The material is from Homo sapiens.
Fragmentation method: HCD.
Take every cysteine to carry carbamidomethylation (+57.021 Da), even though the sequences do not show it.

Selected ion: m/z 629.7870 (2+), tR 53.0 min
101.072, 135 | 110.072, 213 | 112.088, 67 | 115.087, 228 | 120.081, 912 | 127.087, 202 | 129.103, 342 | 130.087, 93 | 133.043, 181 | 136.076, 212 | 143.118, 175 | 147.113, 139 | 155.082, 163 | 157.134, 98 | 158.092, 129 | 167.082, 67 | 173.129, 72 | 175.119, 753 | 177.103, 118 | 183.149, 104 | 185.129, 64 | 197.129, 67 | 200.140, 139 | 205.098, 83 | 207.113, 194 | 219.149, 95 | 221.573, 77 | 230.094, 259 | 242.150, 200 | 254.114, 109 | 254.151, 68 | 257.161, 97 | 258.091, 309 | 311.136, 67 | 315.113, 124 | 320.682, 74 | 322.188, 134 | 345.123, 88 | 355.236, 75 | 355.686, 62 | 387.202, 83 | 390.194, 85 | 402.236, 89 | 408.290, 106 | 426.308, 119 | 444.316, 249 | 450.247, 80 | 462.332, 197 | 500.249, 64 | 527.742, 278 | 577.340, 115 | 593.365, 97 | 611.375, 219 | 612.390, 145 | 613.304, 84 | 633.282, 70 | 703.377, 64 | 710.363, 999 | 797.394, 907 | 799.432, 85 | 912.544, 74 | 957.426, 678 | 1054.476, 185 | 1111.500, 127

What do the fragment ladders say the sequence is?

Charge 2+ and m/z 629.7870 put the neutral mass of the precursor at 1257.559 Da.

y ions in order from the C-terminus, measured from water plus a proton (19.018):
y1 175.119: +156.101 = R
y2 322.188: +147.069 = F
y3 450.247: +128.059 = Q
y4 613.304: +163.057 = Y
y5 710.363: +97.059 = P
y6 797.394: +87.031 = S
y7 957.426: +160.032 = C(+57.02)
y8 1054.476: +97.050 = P
y9 1111.500: +57.024 = G
The last y ion falls 147.07 short of MH+, which corresponds to F

The spectrum matches FGPCSPYQFR, whose calculated mass is 1257.560 Da.

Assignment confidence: 99%
Assignments: 175.119 is y1 +R, 322.188 is y2 +F, 450.247 is y3 +Q, 613.304 is y4 +Y, 710.363 is y5 +P, 355.686 is y5^2, 797.394 is y6 +S, 957.426 is y7 +C, 1054.476 is y8 +P, 527.742 is y8^2, 1111.500 is y9 +G, 205.098 is b2 +FG, 158.092 is y1-NH3, 390.194 is y6-H2O^2, 177.103 is a2, 127.087 is int(GP-CO), 155.082 is int(GP), 230.094 is int(PC-CO), 258.091 is int(PC), 315.113 is int(GPC), 345.123 is int(PCS), 101.072 is Imm-Q, 112.088 is Imm-R-NH3, 120.081 is Imm-F, 133.043 is Imm-C(cam), 136.076 is Imm-Y